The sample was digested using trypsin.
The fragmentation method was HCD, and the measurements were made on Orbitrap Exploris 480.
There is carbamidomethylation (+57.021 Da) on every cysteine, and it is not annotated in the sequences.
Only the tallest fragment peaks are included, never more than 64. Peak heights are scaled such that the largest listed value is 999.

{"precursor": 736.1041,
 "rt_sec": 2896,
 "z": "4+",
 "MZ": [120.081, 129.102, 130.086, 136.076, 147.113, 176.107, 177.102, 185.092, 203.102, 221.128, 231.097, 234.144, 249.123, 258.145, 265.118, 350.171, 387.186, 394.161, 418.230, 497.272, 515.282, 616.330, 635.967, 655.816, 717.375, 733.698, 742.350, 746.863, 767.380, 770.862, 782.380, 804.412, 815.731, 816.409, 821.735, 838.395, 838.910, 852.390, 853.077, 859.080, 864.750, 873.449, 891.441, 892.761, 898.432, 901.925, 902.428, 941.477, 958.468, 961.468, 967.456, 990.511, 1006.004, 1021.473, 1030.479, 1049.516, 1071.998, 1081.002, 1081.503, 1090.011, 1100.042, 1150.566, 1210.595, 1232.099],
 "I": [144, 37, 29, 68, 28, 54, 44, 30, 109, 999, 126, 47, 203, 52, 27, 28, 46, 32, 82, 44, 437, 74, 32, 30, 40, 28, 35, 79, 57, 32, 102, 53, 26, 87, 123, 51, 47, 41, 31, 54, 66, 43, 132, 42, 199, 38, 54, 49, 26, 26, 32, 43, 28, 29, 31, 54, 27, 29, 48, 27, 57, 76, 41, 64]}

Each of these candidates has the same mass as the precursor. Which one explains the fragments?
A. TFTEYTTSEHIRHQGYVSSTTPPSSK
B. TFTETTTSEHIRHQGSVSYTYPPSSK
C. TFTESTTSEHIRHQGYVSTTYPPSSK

TFTEYTTSEHIRHQGYVSSTTPPSSK, candidate A. Tally of matched b and y ions: 26 for A, 11 for B and 12 for C.

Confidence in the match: very strong, 99%
Assignments: 120.081 -> Imm-F | 129.102 -> y1-H2O | 130.086 -> y1-NH3 | 136.076 -> Imm-Y | 147.113 -> y1 | 185.092 -> PS internal | 203.102 -> TT internal | 221.128 -> a2 | 231.097 -> TE internal | 234.144 -> y2 | 249.123 -> b2 | 258.145 -> y5^2 | 265.118 -> YT internal | 350.171 -> b3 | 387.186 -> STTP internal | 394.161 -> TEY internal | 418.230 -> y4 | 497.272 -> y5-H2O | 515.282 -> y5 | 616.330 -> y6 | 717.375 -> y7 | 733.698 -> y20^3 | 742.350 -> b19^3 | 767.380 -> y21^3 | 804.412 -> y8 | 816.409 -> y15^2 | 821.735 -> y22^3 | 864.750 -> y23^3 | 891.441 -> y9 | 898.432 -> y24^3 | 941.477 -> y17^2 | 990.511 -> y10 | 1006.004 -> y18^2 | 1049.516 -> y19^2 | 1100.042 -> y20^2 | 1150.566 -> y21^2 | 1210.595 -> y12 | 1232.099 -> y22^2